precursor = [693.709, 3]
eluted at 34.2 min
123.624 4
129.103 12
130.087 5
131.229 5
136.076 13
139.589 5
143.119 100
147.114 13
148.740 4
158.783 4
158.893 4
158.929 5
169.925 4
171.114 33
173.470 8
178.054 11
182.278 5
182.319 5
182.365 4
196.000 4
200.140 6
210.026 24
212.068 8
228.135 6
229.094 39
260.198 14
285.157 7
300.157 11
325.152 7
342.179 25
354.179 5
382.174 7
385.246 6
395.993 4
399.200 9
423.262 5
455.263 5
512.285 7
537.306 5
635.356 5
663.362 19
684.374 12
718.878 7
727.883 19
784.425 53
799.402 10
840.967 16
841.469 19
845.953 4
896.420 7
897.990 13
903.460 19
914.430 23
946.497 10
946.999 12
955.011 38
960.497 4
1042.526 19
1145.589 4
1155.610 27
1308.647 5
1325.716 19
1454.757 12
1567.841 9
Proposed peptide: AVNNILEGILKDDFNYIK
Reliability: very strong
Monoisotopic mass: 2078.1048 Da; Share of listed intensity explained: 80%; Precursor neutral mass: 2078.105 Da; Order taken from the database: A1-V2, G8-I9
Explained peaks: 147.114 (y_1) | 260.198 (y_2) | 423.262 (y_3) | 537.306 (y_4) | 684.374 (y_5) | 799.402 (y_6) | 914.430 (y_7) | 1042.526 (y_8) | 1155.610 (y_9) | 1325.716 (y_11) | 663.362 (y_11 2+) | 1454.757 (y_12) | 727.883 (y_12 2+) | 1567.841 (y_13) | 784.425 (y_13 2+) | 840.967 (y_14 2+) | 897.990 (y_15 2+) | 955.011 (y_16 2+) | 171.114 (b_2) | 285.157 (b_3) | 399.200 (b_4) | 512.285 (b_5) | 129.103 (y_1-H2O) | 130.087 (y_1-NH3) | 896.420 (y_7-H2O) | 718.878 (y_12-H2O 2+) | 946.497 (y_16-NH3 2+) | 382.174 (b_4-NH3) | 143.119 (a_2) | 200.140 (int NI-CO) | 228.135 (int NI) | 229.094 (int NN) | 300.157 (int LEG) | 342.179 (int NNI) | 455.263 (int NNIL) | 136.076 (Y immonium) | 841.469 (y_14 2+ iso1) | 946.999 (y_16-NH3 2+ iso1)

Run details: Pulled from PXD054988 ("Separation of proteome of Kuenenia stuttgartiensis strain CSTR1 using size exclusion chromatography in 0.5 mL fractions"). The sample under study is from Candidatus Kuenenia stuttgartensis. Proteins were cut into peptides with trypsin. These are HCD spectra acquired on Orbitrap Fusion.